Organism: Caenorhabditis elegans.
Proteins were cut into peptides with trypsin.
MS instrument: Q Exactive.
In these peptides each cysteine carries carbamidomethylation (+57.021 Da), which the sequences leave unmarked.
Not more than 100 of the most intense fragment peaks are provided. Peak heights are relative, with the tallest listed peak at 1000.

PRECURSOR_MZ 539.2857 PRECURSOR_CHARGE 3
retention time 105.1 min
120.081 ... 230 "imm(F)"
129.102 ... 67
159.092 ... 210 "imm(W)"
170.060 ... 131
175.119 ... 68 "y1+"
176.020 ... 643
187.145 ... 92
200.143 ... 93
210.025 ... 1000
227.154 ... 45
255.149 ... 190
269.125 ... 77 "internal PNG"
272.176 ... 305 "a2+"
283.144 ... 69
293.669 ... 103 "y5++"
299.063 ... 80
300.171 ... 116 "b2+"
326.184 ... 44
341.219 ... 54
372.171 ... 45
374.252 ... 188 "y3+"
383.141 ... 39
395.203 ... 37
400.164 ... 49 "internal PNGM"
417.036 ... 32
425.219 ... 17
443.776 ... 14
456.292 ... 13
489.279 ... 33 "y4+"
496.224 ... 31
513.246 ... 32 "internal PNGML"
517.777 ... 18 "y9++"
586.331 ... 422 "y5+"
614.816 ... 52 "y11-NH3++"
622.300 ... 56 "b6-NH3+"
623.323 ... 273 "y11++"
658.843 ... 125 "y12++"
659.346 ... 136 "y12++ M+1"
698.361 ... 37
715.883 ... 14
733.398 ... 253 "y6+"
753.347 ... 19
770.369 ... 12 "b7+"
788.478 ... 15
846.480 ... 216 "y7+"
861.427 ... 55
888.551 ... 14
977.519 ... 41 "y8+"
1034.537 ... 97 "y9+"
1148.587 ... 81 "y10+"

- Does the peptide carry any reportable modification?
  No, none to report.

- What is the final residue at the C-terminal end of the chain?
  The residue is arginine (R).

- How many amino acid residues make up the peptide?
  The peptide is 14 residues long.

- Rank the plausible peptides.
  WLAPNGMLFPDKAR
P(correct): 99%
Other possibilities: n/a

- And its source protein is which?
  Protein arginine N-methyltransferase 1 (prmt-1, Q9U2X0), residues 161 to 174.

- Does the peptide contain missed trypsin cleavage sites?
  The peptide has 1, after K12.

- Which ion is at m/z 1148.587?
  m/z 1148.587: y10+, the last 10 residues (NGMLFPDKAR), charge 1+.